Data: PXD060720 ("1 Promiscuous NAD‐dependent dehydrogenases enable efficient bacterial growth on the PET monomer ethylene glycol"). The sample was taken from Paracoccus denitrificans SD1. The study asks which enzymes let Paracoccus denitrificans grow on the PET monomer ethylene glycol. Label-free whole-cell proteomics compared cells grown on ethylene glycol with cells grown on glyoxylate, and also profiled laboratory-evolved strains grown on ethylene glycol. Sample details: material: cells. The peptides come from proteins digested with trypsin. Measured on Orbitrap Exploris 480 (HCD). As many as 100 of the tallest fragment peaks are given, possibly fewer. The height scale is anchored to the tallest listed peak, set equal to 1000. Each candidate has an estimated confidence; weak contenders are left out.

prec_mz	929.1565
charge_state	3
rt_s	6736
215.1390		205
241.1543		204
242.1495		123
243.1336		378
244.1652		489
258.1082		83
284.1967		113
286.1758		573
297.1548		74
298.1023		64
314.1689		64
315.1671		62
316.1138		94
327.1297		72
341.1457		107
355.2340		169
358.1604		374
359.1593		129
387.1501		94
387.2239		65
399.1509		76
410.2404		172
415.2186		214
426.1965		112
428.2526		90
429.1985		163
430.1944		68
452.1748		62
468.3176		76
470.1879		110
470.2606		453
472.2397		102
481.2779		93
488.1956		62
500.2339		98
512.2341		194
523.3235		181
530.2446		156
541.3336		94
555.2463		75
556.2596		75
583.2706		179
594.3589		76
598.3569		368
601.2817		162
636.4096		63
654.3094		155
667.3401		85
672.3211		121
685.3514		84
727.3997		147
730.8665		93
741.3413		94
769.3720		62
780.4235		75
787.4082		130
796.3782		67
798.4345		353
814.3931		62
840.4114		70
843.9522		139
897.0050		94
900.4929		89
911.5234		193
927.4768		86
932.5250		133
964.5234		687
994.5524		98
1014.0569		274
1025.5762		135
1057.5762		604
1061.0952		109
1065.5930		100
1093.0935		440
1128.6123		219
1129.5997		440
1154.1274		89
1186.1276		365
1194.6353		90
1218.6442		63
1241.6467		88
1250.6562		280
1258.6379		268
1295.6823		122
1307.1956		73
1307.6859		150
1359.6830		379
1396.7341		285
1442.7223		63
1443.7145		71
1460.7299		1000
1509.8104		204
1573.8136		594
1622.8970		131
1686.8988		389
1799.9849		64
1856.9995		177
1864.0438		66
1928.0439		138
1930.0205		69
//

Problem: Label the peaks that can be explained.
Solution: 244.17 y2 | 470.26 y4 | 598.36 y5 | 727.40 y6 | 798.43 y7 | 911.52 y8 | 1129.60 y10 | 1258.64 y11 | 1359.68 y12 | 1460.73 y13 | 730.87 y13++ | 1573.81 y14 | 787.41 y14++ | 1686.90 y15 | 843.95 y15++ | 1799.98 y16 | 900.49 y16++ | 1857.00 y17 | 1928.04 y18 | 964.52 y18++ | 1014.06 y19++ | 1057.58 y20++ | 1093.09 y21++ | 1128.61 y22++ | 1186.13 y23++ | 1250.66 y24++ | 1307.20 y25++ | 286.18 b3 | 415.22 b4 | 530.24 b5 | 601.28 b6 | 672.32 b7 | 780.42 y7-H2O | 994.55 y9-CH4SO | 1065.59 y10-CH4SO | 1295.68 y12-CH4SO | 1396.73 y13-CH4SO | 1442.72 y13-H2O | 1443.71 y13-NH3 | 1622.90 y15-CH4SO | 1864.04 y18-CH4SO | 932.53 y18-CH4SO++ | 1025.58 y20-CH4SO++ | 1061.10 y21-CH4SO++ | 1154.13 y23-CH4SO++ | 1218.64 y24-CH4SO++ | 1241.65 y24-H2O++ | 512.23 b5-H2O | 583.27 b6-H2O | 654.31 b7-H2O | 741.34 b8-H2O | 840.41 b9-H2O | 1194.64 b13-H2O | 1509.81 b16-H2O | 387.22 a4 | 215.14 internal IT | 242.15 internal AGL | 243.13 internal LE | 258.11 internal DAA | 284.20 internal GLL | 298.10 internal EDA-H2O | 314.17 internal ALE | 315.17 internal SVAG | 316.11 internal EDA | 355.23 internal AGLL | 358.16 internal LED | 387.15 internal EDAA | 429.20 internal ALED | 1307.69 y25++ M+1

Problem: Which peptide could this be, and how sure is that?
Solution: TALEDAASVAGLLITTEAM[Oxidation]IAEKPEPK, 99%

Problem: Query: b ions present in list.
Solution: b3, b4, b5, b6 and b7.

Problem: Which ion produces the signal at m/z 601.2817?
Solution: What appears at m/z 601.2817 is b6, namely the first 6 residues (TALEDA), charge 1+.

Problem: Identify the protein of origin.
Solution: Chaperonin GroEL (groEL1, A1B877), residues 503 to 529.